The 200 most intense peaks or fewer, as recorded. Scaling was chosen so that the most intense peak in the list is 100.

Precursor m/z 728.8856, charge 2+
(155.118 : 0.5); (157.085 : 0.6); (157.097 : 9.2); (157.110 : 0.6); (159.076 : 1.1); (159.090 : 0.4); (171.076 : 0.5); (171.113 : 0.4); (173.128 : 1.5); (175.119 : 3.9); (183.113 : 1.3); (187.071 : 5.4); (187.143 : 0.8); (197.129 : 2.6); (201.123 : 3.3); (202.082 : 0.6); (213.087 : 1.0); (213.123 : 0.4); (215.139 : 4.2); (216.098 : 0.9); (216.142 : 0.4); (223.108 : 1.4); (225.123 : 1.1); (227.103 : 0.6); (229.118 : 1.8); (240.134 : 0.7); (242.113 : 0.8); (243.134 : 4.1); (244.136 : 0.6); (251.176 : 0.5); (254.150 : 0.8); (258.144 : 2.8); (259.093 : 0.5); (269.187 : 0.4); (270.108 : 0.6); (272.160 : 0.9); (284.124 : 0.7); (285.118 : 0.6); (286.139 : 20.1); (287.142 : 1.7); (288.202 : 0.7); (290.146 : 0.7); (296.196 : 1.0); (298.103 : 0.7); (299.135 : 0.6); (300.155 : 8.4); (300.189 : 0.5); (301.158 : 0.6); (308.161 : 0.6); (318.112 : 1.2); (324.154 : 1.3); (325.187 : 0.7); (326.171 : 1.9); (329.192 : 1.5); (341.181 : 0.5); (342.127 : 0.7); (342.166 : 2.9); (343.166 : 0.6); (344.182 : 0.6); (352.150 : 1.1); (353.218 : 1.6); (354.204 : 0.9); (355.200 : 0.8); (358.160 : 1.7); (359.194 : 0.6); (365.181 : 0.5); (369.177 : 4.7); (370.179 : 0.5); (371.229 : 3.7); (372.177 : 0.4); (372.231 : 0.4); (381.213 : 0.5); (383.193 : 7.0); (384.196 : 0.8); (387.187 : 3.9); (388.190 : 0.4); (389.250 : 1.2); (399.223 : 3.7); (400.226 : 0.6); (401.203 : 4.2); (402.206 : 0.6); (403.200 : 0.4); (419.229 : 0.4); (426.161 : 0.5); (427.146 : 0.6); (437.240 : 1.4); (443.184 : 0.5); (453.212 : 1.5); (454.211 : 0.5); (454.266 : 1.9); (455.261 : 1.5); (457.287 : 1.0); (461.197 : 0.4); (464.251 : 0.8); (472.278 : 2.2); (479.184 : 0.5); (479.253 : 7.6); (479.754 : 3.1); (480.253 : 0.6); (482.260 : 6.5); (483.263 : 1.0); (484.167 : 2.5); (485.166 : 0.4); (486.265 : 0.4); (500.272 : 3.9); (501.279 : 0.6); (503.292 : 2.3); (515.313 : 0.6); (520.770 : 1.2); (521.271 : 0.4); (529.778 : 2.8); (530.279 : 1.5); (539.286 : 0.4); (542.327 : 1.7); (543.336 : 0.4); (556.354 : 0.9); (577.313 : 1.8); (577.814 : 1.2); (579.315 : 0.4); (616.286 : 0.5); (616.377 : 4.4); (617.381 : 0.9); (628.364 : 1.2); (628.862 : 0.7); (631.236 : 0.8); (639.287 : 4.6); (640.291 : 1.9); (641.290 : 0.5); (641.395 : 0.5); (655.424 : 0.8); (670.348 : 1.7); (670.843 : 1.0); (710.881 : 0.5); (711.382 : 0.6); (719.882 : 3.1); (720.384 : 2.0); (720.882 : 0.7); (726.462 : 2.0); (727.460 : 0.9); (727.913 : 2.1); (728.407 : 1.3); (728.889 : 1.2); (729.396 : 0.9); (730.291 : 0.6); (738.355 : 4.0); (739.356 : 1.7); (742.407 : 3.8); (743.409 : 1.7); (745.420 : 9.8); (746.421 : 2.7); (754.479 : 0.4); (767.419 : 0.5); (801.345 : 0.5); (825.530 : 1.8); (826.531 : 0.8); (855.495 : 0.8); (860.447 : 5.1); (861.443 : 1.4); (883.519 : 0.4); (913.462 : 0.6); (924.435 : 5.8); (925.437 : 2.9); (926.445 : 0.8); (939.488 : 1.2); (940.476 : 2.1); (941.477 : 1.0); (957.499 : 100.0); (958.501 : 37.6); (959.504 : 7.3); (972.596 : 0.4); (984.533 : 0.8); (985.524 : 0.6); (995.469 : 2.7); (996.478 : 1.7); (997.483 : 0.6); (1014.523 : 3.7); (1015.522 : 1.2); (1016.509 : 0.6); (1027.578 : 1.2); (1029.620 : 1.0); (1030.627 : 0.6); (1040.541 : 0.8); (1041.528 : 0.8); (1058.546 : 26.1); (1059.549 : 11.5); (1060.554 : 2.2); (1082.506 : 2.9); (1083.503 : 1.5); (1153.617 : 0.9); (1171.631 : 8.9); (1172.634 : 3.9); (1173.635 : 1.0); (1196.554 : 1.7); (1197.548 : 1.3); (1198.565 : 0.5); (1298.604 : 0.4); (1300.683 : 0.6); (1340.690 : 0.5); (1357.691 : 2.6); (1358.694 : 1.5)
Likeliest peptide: VGELTPDELNTLR, 99%
Share of listed intensity explained: 72% | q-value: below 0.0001 | Protein match: Small ribosomal subunit protein uS13 (rpsM, O66486) | Location: 45-57 | Observed mass: 1455.757 Da | Residues the ladder does not order: none
Fragment matches: 157.097 b2+, 157.110 y1-H2O+, 159.076 internal-GE-CO, 175.119 y1+, 187.071 internal-GE, 187.143 internal-LT-CO, 197.129 internal-LT-H2O, 213.087 internal-PD, 215.139 internal-LT, 216.098 internal-NT, 216.142 internal-LT isotope, 225.123 internal-EL-H2O, 243.134 internal-EL, 244.136 internal-EL isotope, 258.144 a3+, 286.139 b3+, 287.142 b3+ isotope, 288.202 y2+, 300.155 internal-GEL, 301.158 internal-GEL isotope, 326.171 internal-ELT-H2O, 342.127 internal-PDE, 344.182 internal-ELT, 358.160 internal-DEL, 371.229 a4+, 372.231 a4+ isotope, 381.213 b4-H2O+, 389.250 y3+, 399.223 b4+, 400.226 b4+ isotope, 401.203 internal-GELT, 402.206 internal-GELT isotope, 472.278 a5+, 479.253 y8++, 479.754 y8++ isotope, 480.253 y8++ 2nd isotope, 482.260 b5-H2O+, 483.263 b5-H2O+ isotope, 486.265 y4-NH3+, 500.272 b5+, 501.279 b5+ isotope, 503.292 y4+, 520.770 y9-H2O++, 521.271 y9-H2O++ isotope, 529.778 y9++, 530.279 y9++ isotope, 577.313 y10-H2O++, 577.814 y10-H2O++ isotope, 579.315 b6-H2O+, 616.377 y5+, 617.381 y5+ isotope, 670.348 y12-H2O++, 670.843 y12-H2O++ isotope, 719.882 prec-H2O++, 720.384 prec-H2O++ isotope, 720.882 prec-H2O++ 2nd isotope, 728.889 prec++, 729.396 prec++ isotope, 745.420 y6+, 746.421 y6+ isotope, 860.447 y7+, 861.443 y7+ isotope, 939.488 y8-H2O+, 940.476 y8-NH3+, 941.477 y8-NH3+ isotope, 957.499 y8+, 958.501 y8+ isotope, 959.504 y8+ 2nd isotope, 1040.541 y9-H2O+, 1041.528 y9-NH3+, 1058.546 y9+, 1059.549 y9+ isotope, 1060.554 y9+ 2nd isotope, 1153.617 y10-H2O+, 1171.631 y10+, 1172.634 y10+ isotope, 1173.635 y10+ 2nd isotope, 1300.683 y11+, 1357.691 y12+, 1358.694 y12+ isotope

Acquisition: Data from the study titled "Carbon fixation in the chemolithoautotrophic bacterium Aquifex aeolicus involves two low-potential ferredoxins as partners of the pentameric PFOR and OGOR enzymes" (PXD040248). Sample from Aquifex aeolicus. Conditions of this sample: strain: VF5; material: cells; medium: SME mineral medium with thiosulfate under H2/CO2; time: late exponential phase; extract: total protein extract (5% SDS), S-Trap digestion. Proteins were proteolysed with trypsin. Recorded with HCD fragmentation (instrument: Q Exactive).